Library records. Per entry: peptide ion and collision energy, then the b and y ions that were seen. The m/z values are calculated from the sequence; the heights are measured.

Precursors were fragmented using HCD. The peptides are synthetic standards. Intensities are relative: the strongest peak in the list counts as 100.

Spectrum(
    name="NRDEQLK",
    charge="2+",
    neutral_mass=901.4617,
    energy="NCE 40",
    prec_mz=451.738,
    peak_mz=[147.11, 258.11, 260.20, 271.15, 386.18, 515.22, 643.28, 756.36],
    i=[72, 6, 28, 12, 25, 98, 100, 9],
    assignment=["y1", "b4++", "y2", "b2", "b3", "b4", "b5", "b6"]
)

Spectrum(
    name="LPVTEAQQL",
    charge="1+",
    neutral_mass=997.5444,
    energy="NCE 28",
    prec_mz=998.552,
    peak_mz=[132.10, 211.14, 260.16, 310.21, 388.22, 411.26, 459.26, 540.30, 588.30, 611.34, 689.35, 739.40, 788.41, 867.46, 885.47],
    i=[1, 17, 20, 18, 15, 26, 10, 67, 8, 79, 23, 100, 2, 78, 25],
    assignment=["y1", "b2", "y2", "b3", "y3", "b4", "y4", "b5", "y5", "b6", "y6", "b7", "y7", "b8", "y8"]
)

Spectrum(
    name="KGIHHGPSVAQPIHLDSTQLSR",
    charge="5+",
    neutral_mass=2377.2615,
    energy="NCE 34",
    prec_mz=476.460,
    peak_mz=[175.12, 186.12, 188.12, 252.15, 262.15, 299.21, 315.68, 364.20, 375.24, 407.72, 436.27, 457.25, 460.25, 487.27, 492.77, 503.29, 528.78, 556.80, 563.31, 573.33, 585.32, 592.32, 604.34, 605.33, 630.35, 633.84, 648.34, 661.87, 730.40, 806.40, 814.43, 844.46, 913.50, 919.48, 984.54],
    i=[62, 3, 3, 3, 63, 3, 6, 7, 100, 24, 15, 35, 4, 18, 45, 35, 9, 27, 12, 13, 3, 8, 4, 6, 9, 6, 3, 7, 7, 5, 3, 3, 5, 6, 7],
    assignment=["y1", "b2", "y3++", "y4++", "y2", "b3", "b6++", "b7++", "y3", "b8++", "b4", "b9++", "y8++", "b14+++", "b10++", "y4", "y9++", "b11++", "b16+++", "b5", "y10++", "b17+++", "y5", "b12++", "b6", "y11++", "y18+++", "b13++", "b14++", "y7", "b8", "b16++", "b9", "y8", "b10"]
)

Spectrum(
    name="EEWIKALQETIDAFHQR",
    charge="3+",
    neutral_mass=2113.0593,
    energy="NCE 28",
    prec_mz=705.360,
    peak_mz=[175.12, 220.62, 259.09, 294.16, 303.18, 329.67, 387.19, 440.24, 443.73, 445.17, 494.25, 558.26, 558.78, 564.29, 587.30, 614.81, 622.80, 658.34, 679.35, 714.87, 728.87, 757.39, 773.37, 778.91, 835.45, 870.47, 886.45, 906.45, 928.49, 987.50, 998.53, 1116.54, 1127.57, 1228.62],
    i=[8, 8, 21, 8, 12, 21, 17, 29, 17, 29, 17, 8, 8, 8, 33, 8, 8, 38, 12, 25, 8, 8, 100, 54, 29, 8, 33, 4, 33, 17, 8, 8, 8, 8],
    assignment=["y1", "y3++", "b2", "y4++", "y2", "y5++", "y6++", "y3", "y7++", "b3", "y8++", "b4", "y9++", "b9++", "y4", "b10++", "y10++", "y5", "y11++", "y12++", "b12++", "b6", "y6", "y13++", "y14++", "b7", "y7", "b15++", "y15++", "y8", "b8", "y9", "b9", "b10"]
)

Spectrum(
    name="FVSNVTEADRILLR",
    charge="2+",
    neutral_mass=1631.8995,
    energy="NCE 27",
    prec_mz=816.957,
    peak_mz=[175.12, 247.14, 288.20, 334.18, 401.29, 428.77, 448.22, 514.37, 543.82, 547.29, 593.35, 616.82, 648.34, 650.37, 670.47, 693.89, 729.90, 743.42, 777.38, 848.41, 963.44, 1086.63, 1119.54, 1232.63, 1345.71, 1458.80],
    i=[82, 25, 7, 6, 20, 10, 16, 16, 7, 25, 14, 7, 6, 9, 100, 28, 5, 5, 7, 4, 37, 7, 8, 11, 10, 48],
    assignment=["y1", "b2", "y2", "b3", "y3", "y7++", "b4", "y4", "y9++", "b5", "y10++", "b11++", "b6", "y11++", "y5", "y12++", "b13++", "y13++", "b7", "b8", "b9", "y9", "b10", "b11", "b12", "b13"]
)

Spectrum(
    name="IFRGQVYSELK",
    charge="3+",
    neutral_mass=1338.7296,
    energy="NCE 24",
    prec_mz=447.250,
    peak_mz=[147.11, 260.20, 301.67, 320.17, 351.21, 389.24, 476.27, 540.30, 602.34, 613.83, 639.33, 701.41, 738.40, 1080.55],
    i=[4, 11, 4, 5, 2, 1, 19, 15, 18, 100, 26, 12, 5, 3],
    assignment=["y1", "y2", "b5++", "y5++", "b6++", "y3", "y4", "y9++", "b5", "y10++", "y5", "b6", "y6", "b9"]
)

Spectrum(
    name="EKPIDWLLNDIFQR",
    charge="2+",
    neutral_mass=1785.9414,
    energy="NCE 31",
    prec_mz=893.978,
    peak_mz=[175.12, 258.14, 303.18, 355.20, 450.25, 468.28, 563.33, 583.31, 660.34, 678.36, 765.41, 769.39, 792.40, 829.46, 882.47, 905.48, 995.56, 1018.57, 1204.65, 1224.63, 1319.67, 1337.71, 1432.76, 1529.81],
    i=[17, 15, 11, 5, 26, 12, 43, 15, 1, 18, 82, 5, 59, 12, 5, 100, 3, 68, 68, 3, 74, 1, 13, 75],
    assignment=["y1", "b2", "y2", "b3", "y3", "b4", "y4", "b5", "y10++", "y5", "y12++", "b6", "y6", "y13++", "b7", "y7", "b8", "y8", "y9", "b10", "y10", "b11", "y11", "y12"]
)

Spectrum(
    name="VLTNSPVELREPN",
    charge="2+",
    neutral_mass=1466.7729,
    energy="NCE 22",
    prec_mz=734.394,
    peak_mz=[133.06, 213.16, 230.11, 314.21, 359.16, 428.25, 477.26, 520.77, 577.79, 612.34, 628.32, 668.37, 684.86, 711.40, 757.38, 840.45, 856.45, 953.51, 1040.54, 1109.63, 1154.58, 1238.67, 1255.63],
    i=[3, 41, 50, 21, 9, 12, 16, 10, 7, 2, 100, 5, 14, 8, 18, 6, 5, 89, 22, 6, 14, 17, 19],
    assignment=["y1", "b2", "y2", "b3", "y3", "b4", "y8++", "y9++", "y10++", "b6", "y11++", "b12++", "y12++", "b7", "y6", "b8", "y7", "y8", "y9", "b10", "y10", "b11", "y11"]
)

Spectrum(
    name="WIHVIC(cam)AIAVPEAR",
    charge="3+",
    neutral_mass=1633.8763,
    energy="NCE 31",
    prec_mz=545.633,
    peak_mz=[175.12, 236.63, 246.16, 286.16, 375.20, 405.21, 437.23, 440.73, 472.25, 497.27, 532.79, 536.30, 571.32, 642.36, 649.38, 755.44, 809.41, 826.48, 880.45, 993.53, 1064.57],
    i=[5, 23, 23, 1, 4, 5, 8, 13, 100, 4, 1, 9, 25, 74, 9, 9, 9, 2, 49, 10, 16],
    assignment=["y1", "y4++", "y2", "y5++", "y3", "b6++", "b3", "b7++", "y4", "b8++", "b9++", "b4", "y5", "y6", "b5", "y7", "b6", "y8", "b7", "b8", "b9"]
)

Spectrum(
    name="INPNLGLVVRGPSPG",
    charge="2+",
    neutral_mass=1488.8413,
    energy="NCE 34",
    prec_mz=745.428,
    peak_mz=[173.09, 228.13, 260.12, 325.19, 357.18, 414.20, 439.23, 552.31, 570.30, 609.34, 631.86, 669.37, 768.44, 881.52, 938.54, 1051.63, 1076.66, 1165.67, 1262.72, 1317.76],
    i=[37, 23, 2, 29, 5, 5, 7, 3, 20, 2, 19, 35, 51, 21, 100, 36, 2, 17, 32, 2],
    assignment=["y2", "b2", "y3", "b3", "y4", "y5", "b4", "b5", "y6", "b6", "y13++", "y7", "y8", "y9", "y10", "y11", "b10", "y12", "y13", "b13"]
)

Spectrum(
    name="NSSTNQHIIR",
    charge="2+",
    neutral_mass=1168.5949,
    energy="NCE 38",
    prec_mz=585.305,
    peak_mz=[175.12, 202.08, 288.20, 289.11, 390.16, 390.73, 401.29, 441.25, 484.77, 498.25, 504.20, 528.28, 538.35, 632.26, 666.40, 769.32, 780.45, 881.50, 968.53, 1055.56],
    i=[89, 62, 77, 7, 2, 11, 71, 18, 16, 4, 2, 13, 100, 4, 53, 9, 79, 78, 95, 17],
    assignment=["y1", "b2", "y2", "b3", "b4", "y6++", "y3", "y7++", "y8++", "b9++", "b5", "y9++", "y4", "b6", "y5", "b7", "y6", "y7", "y8", "y9"]
)